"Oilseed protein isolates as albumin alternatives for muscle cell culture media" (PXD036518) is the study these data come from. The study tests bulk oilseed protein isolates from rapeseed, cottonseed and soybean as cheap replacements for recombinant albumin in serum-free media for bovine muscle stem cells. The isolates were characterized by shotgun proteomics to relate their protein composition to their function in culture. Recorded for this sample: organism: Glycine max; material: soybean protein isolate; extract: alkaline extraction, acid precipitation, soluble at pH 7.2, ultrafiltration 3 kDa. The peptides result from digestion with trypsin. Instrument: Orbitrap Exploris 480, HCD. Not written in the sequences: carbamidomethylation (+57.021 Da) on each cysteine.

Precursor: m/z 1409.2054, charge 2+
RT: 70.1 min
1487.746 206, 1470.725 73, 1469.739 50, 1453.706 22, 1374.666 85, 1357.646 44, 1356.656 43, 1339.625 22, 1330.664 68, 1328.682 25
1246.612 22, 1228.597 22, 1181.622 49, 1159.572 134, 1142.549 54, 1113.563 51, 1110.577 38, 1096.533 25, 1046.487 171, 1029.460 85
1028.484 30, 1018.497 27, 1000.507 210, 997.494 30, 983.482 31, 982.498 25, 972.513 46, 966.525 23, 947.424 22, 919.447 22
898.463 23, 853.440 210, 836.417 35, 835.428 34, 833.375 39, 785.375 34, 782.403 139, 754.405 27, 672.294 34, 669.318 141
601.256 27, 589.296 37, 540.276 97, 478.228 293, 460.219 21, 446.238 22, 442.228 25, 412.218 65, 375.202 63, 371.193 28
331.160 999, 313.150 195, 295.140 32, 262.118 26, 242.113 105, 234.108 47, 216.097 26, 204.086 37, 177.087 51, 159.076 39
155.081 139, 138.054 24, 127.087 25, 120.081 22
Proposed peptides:
* NFLAGSQDNVISQIPSQVQELAFPGSA 99%
Mods: none
Elemental formula: C124H193N33O42
Matched intensity: 78%
Backbone bonds with an ion: 15 of 26
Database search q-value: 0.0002
Measured neutral mass: 2816.396 Da
Peptide ends: one end was not made by the enzyme
Order not shown by the fragments: N1-F2, G5-D8, P15-V18, Q19-A22, S26-A27
What each peak is:
1487.746 206 (b_14), 1470.725 73 (b_14-NH3), 1469.739 50 (b_14-H2O), 1453.706 22 (?), 1374.666 85 (b_13), 1357.646 44 (b_13-NH3), 1356.656 43 (b_13-H2O), 1339.625 22 (?), 1330.664 68 (y_13), 1328.682 25 (?)
1246.612 22 (b_12), 1228.597 22 (b_12-H2O), 1181.622 49 (?), 1159.572 134 (b_11), 1142.549 54 (b_11-NH3), 1113.563 51 (?), 1110.577 38 (?), 1096.533 25 (?), 1046.487 171 (b_10), 1029.460 85 (b_10-NH3)
1028.484 30 (b_10-H2O), 1018.497 27 (a_10), 1000.507 210 (y_10-H2O), 997.494 30 (?), 983.482 31 (?), 982.498 25 (?), 972.513 46 (?), 966.525 23 (?), 947.424 22 (b_9), 919.447 22 (y_9)
898.463 23 (?), 853.440 210 (?), 836.417 35 (?), 835.428 34 (?), 833.375 39 (b_8), 785.375 34 (?), 782.403 139 (?), 754.405 27 (?), 672.294 34 (?), 669.318 141 (internal PSQVQE)
601.256 27 (?), 589.296 37 (?), 540.276 97 (internal PSQVQ), 478.228 293 (y_5), 460.219 21 (y_5-H2O), 446.238 22 (b_4), 442.228 25 (internal DNVI), 412.218 65 (internal PSQV), 375.202 63 (b_3), 371.193 28 (internal QEL)
331.160 999 (y_4), 313.150 195 (y_4-H2O), 295.140 32 (?), 262.118 26 (b_2), 242.113 105 (internal PGS), 234.108 47 (y_3), 216.097 26 (y_3-H2O), 204.086 37 (?), 177.087 51 (y_2), 159.076 39 (y_2-H2O)
155.081 139 (internal PG), 138.054 24 (?), 127.087 25 (internal PG-CO), 120.081 22 (immonium F)